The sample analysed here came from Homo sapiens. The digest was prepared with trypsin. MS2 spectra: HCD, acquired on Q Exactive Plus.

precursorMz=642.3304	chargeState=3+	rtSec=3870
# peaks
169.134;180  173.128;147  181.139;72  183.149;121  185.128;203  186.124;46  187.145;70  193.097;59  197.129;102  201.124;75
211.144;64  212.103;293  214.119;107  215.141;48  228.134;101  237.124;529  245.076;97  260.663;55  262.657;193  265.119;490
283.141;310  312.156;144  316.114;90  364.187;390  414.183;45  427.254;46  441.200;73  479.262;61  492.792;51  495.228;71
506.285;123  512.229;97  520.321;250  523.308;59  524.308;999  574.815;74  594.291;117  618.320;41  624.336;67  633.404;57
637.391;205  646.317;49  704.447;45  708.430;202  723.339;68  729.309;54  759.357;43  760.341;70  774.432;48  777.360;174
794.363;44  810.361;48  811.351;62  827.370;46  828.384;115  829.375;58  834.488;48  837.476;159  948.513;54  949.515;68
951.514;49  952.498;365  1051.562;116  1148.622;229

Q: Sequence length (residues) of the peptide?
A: Number of residues: 17.

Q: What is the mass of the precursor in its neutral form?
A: 1923.969 Da, i.e. (m/z − 1.00728) × 3.

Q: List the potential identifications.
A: {"TYVMPNAPVDEAIPLER[Label:13C(6)15N(4)]": "99%"}

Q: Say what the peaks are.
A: 169.134 int. PV-CO, 183.149 int. IP-CO, 185.128 y1, 197.129 int. PV, 211.144 int. IP, 212.103 int. PN, 237.124 a2, 245.076 int. DE, 262.657 y4²⁺, 265.119 b2, 283.141 int. PNA, 312.156 int. PVD, 316.114 int. DEA, 364.187 b3, 414.183 int. MPNA, 427.254 y3, 441.200 int. PVDE, 479.262 int. PNAPV, 495.228 b4, 524.308 y4, 574.815 y10²⁺, 594.291 int. PNAPVD, 637.391 y5, 708.430 y6, 759.357 b7-H2O, 760.341 b7-NH3, 777.360 b7, 837.476 y7, 952.498 y8, 1051.562 y9, 1148.622 y10

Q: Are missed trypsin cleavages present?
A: It has none.

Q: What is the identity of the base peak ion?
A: Identity of m/z 524.308: y4 - the last 4 residues (PLER), charge 1+.

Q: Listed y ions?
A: y1, y3, y4, y5, y6, y7, y8, y9 and y10.

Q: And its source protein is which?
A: Endonuclease G, mitochondrial (ENDOG, Q14249), residues 246 to 262.